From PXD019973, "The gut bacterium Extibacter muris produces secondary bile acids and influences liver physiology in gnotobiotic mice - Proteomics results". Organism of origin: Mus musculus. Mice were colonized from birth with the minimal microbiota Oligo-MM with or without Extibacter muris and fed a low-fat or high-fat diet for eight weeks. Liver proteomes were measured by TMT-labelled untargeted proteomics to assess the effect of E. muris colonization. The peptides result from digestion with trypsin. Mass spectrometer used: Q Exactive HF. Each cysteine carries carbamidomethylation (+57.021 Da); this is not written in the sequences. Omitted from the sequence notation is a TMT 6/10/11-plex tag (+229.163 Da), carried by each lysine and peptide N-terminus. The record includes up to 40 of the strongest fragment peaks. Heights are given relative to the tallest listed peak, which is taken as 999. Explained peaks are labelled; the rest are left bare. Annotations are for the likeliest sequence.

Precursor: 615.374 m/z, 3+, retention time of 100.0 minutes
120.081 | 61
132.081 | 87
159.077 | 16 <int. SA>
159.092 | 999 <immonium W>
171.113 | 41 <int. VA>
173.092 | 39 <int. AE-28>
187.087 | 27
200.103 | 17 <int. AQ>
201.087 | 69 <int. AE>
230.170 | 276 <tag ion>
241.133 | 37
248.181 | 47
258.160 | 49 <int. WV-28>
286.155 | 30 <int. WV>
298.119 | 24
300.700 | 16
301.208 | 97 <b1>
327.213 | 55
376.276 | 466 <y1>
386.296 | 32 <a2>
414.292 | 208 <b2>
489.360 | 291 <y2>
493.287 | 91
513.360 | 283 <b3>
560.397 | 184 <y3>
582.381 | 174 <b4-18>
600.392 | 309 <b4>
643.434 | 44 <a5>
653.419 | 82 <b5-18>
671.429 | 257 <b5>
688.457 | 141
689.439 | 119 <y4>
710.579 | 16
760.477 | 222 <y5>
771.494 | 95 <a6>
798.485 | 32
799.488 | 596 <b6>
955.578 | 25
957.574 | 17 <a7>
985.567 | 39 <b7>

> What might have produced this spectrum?
ALVSAQWVAEALK
Reliability: 99%

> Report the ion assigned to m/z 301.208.
m/z 301.208: b1, the first residue (A), charge 1+.

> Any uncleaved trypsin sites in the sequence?
There are none.

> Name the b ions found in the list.
b1, b2, b3, b4, b5, b6 and b7.

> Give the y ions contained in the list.
y1, y2, y3, y4 and y5.